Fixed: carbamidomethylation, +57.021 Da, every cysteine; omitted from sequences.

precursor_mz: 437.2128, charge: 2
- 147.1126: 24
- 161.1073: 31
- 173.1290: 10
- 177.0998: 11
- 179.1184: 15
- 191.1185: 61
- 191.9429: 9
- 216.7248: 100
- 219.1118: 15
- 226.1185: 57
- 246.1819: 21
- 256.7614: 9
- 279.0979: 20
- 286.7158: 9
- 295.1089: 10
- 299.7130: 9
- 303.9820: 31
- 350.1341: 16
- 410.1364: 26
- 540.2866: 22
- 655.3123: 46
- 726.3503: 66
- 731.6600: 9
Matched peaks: 147.1126: y1+, 191.1185: a2+, 219.1118: b2+, 246.1819: y2+, 279.0979: int(DY), 295.1089: int(YM), 350.1341: int(ADY), 410.1364: int(DYM), 540.2866: y4+, 655.3123: y5+, 726.3503: y6+
Candidates, best first:
1) FADYMVK - very strong, 99%
Modifications: none
Formula: C41H60N8O11S
Calculated mass: 872.4102 Da
Precursor mass error: +0.9 ppm
Share of listed intensity explained: 52%
Backbone bonds with an ion: 5 of 6
Observed mass: 872.411 Da

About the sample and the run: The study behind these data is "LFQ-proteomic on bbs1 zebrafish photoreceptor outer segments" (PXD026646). The analysed material came from Danio rerio. Conditions of this sample: material: photoreceptor outer segments (retina); genotype: bbs1 knockout; time: adult, 5 months; extract: sucrose gradient enriched outer segments. Enzyme: trypsin. Instrument: Q Exactive HF (fragmentation by HCD).